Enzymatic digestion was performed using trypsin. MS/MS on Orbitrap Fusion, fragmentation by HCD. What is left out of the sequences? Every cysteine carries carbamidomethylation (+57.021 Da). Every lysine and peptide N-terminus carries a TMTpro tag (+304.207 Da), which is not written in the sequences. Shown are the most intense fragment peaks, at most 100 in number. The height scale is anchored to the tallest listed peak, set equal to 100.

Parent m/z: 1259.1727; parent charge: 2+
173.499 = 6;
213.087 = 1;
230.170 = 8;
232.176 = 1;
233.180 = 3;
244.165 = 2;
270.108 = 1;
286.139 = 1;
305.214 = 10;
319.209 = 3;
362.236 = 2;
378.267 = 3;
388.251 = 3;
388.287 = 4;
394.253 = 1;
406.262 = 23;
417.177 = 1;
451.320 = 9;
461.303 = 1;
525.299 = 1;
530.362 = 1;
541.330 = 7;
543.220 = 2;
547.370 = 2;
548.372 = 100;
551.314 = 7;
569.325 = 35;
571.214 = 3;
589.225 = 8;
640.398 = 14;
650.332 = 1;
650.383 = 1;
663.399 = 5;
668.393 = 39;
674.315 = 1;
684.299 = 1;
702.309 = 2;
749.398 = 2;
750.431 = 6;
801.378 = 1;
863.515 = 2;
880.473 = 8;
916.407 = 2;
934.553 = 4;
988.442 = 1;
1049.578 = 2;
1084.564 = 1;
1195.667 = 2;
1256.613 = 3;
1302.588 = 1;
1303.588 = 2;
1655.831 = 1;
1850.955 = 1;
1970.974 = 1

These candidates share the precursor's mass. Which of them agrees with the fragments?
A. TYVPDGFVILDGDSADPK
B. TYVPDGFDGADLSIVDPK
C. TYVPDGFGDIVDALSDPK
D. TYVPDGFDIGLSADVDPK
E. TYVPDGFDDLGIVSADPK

C, peptide TYVPDGFGDIVDALSDPK.

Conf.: confident
Fragment ions: 213.09 is internal PD, 270.11 is internal PDG, 286.14 is internal GDI, 305.21 is tag ion, 378.27 is a1+, 406.26 is b1+, 417.18 is internal PDGF, 451.32 is y1+, 530.36 is y2-H2O+, 541.33 is a2+, 548.37 is y2+, 551.31 is b2-H2O+, 569.33 is b2+, 589.23 is internal PDGFGD, 640.40 is a3+, 650.38 is b3-H2O+, 663.40 is y3+, 668.39 is b3+, 750.43 is y4+, 863.52 is y5+, 880.47 is b5+, 934.55 is y6+, 1049.58 is y7+, 1084.56 is b7+, 1256.61 is b9+